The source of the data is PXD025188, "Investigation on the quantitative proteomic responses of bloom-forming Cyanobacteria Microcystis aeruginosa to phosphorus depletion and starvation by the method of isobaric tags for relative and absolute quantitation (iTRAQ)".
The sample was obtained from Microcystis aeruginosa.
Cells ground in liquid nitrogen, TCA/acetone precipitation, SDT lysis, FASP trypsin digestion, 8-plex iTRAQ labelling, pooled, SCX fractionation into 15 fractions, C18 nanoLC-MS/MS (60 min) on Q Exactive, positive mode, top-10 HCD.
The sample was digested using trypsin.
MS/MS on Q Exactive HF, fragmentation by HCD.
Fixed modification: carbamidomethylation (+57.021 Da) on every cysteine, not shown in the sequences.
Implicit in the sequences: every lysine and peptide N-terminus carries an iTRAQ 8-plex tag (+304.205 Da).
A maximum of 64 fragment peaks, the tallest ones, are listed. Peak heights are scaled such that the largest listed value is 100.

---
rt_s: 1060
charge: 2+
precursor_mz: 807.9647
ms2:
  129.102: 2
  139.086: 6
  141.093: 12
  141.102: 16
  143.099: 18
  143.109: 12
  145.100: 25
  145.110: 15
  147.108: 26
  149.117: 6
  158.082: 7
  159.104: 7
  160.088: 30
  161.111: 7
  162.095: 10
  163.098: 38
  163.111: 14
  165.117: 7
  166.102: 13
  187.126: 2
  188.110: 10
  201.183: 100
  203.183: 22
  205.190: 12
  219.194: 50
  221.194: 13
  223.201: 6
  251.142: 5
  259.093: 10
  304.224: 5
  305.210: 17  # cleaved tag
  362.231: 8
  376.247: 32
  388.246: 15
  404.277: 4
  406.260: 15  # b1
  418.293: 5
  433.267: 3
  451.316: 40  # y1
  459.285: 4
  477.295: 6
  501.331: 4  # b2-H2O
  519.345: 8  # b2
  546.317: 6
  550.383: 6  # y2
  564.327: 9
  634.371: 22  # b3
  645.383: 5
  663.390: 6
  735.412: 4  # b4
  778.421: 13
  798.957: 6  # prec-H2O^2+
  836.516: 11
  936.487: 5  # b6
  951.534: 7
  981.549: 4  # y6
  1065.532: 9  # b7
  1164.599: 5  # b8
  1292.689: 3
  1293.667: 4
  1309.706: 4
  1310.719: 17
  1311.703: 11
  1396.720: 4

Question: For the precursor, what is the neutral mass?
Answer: 1613.915 Da [(m/z − 1.00728) × 2].

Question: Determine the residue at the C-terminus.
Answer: Lysine (K).

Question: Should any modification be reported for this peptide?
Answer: No, none.

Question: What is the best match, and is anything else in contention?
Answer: TIDTSNEVK
Est. probability: 0.90

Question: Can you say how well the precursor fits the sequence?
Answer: Taking 807.9616 as the calculated m/z, the error equals +3.9 ppm.

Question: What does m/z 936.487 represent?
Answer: m/z: 936.487 | Ion: b6 | Description: the first 6 residues (TIDTSN), charge 1+